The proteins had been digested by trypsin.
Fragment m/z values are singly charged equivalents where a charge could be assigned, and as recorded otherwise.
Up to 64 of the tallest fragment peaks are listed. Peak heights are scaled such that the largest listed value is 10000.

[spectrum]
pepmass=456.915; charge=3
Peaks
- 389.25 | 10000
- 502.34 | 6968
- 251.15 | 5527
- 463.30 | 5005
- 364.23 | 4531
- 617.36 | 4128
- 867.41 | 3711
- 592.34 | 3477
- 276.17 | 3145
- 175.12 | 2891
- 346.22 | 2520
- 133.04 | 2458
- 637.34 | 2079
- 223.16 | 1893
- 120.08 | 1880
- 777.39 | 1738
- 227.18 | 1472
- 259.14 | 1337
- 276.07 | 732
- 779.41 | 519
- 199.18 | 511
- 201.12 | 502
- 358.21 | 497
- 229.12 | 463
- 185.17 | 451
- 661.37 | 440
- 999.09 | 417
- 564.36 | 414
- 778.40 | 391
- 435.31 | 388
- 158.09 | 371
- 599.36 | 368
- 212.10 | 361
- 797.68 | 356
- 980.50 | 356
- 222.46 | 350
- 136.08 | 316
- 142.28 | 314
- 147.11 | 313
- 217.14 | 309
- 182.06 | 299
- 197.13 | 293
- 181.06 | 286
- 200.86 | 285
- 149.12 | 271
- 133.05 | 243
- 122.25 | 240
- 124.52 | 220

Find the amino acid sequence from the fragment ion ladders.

Given a precursor m/z of 456.915 and a charge of 3+, the neutral mass equals 1367.723 Da.

Beginning at water plus a proton (19.018), read the y ions from the C-terminus:
y1 175.12: +156.10 = R
y2 276.17: +101.05 = T
y3 389.25: +113.08 = L/I
y4 502.34: +113.09 = L/I
y5 617.36: +115.02 = D
y6 777.39: +160.03 = C(+57.02)
Interval from the last y ion to the full peptide (MH+): 591.34 = a gap that this step does not resolve

b series, reading in from the N-terminus, initial value a proton (1.007):
b2 251.15: +250.14 = maybe H + L/I; order not shown
b3 364.23: +113.08 = L/I
b4 463.30: +99.07 = V
b5 592.34: +129.04 = E
b7 867.41: +275.07 = maybe C(+57.02) + D; order not shown
b8 980.50: +113.09 = L/I
Remaining mass between the last b ion and MH+ - H2O: 370.22 = a gap that this step does not resolve

Partial sequence: <250.14>LVEC[Carbamidomethyl]DLLTR. Any L could be I.

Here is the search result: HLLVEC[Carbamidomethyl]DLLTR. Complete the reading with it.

250.14 Da is HL, whose residues add up to 250.143.
Calculated mass 1367.723 Da; observed 1367.723 Da.

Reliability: 0.99
Labelled peaks: 389.25 is y3, 502.34 is y4, 251.15 is b2, 463.30 is b4, 364.23 is b3, 617.36 is y5, 867.41 is b7, 592.34 is b5, 276.17 is y2, 175.12 is y1, 346.22 is b3-H2O, 133.04 is imm. C(cam), 223.16 is a2, 777.39 is y6, 227.18 is internal LL, 259.14 is y2-NH3, 276.07 is internal C[Carbamidomethyl]D, 199.18 is internal LL-CO, 201.12 is internal VE-CO, 229.12 is internal VE, 435.31 is a4, 158.09 is y1-NH3, 599.36 is y5-H2O, 980.50 is b8